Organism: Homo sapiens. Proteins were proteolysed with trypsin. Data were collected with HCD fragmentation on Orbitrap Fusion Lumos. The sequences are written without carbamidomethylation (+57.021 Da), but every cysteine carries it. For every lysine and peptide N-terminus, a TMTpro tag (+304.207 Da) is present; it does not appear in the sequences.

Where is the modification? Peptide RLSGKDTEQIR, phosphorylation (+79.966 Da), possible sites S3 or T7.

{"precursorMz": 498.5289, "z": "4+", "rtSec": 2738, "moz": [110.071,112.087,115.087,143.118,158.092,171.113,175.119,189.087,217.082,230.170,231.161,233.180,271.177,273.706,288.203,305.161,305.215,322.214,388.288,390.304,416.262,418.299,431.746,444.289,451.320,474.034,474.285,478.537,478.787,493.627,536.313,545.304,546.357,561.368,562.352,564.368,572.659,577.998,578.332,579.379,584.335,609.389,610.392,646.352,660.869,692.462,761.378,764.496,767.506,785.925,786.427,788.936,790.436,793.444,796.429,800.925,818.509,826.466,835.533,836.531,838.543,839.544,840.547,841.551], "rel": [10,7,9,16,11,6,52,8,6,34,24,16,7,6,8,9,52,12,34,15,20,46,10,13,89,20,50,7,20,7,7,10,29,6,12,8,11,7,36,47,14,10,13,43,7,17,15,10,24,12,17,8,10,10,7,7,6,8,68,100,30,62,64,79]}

RLS[Phospho]GKDTEQIR, modified at S3. For y5 at 646.352 and y6 at 761.378, S3 gives a match and placement on T7 gives none.

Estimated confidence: 0.99
Marked peaks:
175.119 → y1
288.203 → y2
416.262 → y3
545.304 → y4
646.352 → y5
761.378 → y6
231.161 → b1++
158.092 → y1-NH3
271.177 → y2-NH3
322.214 → b3-H3PO4++
474.034 → p-H3PO4++++
112.087 → imm(R-NH3)
305.215 → whole tag